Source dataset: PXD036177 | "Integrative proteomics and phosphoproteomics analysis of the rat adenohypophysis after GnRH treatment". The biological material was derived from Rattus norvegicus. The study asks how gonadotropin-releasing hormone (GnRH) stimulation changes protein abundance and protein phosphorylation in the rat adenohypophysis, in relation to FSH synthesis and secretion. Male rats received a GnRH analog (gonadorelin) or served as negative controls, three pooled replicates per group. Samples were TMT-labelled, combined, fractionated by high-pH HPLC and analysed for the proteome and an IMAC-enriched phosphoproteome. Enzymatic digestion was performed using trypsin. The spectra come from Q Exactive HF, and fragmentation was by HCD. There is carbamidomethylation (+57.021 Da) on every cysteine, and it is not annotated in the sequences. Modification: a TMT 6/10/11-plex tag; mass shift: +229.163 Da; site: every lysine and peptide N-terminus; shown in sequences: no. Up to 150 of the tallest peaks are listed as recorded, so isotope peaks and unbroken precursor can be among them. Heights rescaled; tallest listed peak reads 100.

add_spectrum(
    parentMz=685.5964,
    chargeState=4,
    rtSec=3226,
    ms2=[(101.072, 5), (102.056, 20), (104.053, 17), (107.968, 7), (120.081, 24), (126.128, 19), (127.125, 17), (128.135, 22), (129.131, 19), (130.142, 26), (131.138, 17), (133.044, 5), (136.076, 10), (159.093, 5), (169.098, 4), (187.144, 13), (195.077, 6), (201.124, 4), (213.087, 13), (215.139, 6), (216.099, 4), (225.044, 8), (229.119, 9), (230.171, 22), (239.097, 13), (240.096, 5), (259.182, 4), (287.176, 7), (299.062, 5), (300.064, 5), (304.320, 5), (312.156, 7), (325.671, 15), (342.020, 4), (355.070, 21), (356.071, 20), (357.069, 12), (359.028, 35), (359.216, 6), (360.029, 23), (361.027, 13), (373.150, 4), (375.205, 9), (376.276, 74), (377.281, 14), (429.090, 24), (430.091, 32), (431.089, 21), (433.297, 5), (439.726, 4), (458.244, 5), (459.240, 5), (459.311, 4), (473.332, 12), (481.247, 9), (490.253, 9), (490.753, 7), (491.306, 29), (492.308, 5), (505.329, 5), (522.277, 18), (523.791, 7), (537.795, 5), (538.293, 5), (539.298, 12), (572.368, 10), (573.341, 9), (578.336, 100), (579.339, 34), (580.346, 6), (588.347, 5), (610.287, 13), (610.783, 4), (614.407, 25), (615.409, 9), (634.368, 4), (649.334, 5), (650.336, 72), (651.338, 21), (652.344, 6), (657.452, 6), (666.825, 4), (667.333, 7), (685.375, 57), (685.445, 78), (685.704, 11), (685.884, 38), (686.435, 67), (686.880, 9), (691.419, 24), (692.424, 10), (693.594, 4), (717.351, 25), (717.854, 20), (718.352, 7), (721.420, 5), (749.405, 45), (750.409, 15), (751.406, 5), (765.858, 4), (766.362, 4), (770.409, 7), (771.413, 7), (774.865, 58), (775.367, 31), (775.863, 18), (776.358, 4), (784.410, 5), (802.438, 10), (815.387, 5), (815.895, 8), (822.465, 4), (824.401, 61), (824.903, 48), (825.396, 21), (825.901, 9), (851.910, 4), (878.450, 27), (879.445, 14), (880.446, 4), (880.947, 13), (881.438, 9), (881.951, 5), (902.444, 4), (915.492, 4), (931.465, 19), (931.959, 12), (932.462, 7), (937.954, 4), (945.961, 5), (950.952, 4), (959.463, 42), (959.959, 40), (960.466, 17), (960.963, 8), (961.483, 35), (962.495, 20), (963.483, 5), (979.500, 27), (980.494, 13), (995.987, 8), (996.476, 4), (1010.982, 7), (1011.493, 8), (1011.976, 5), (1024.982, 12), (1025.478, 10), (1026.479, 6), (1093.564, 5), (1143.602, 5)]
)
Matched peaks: no assignments
Possible peptides: no peptide assigned
Measured neutral mass: 2738.356 Da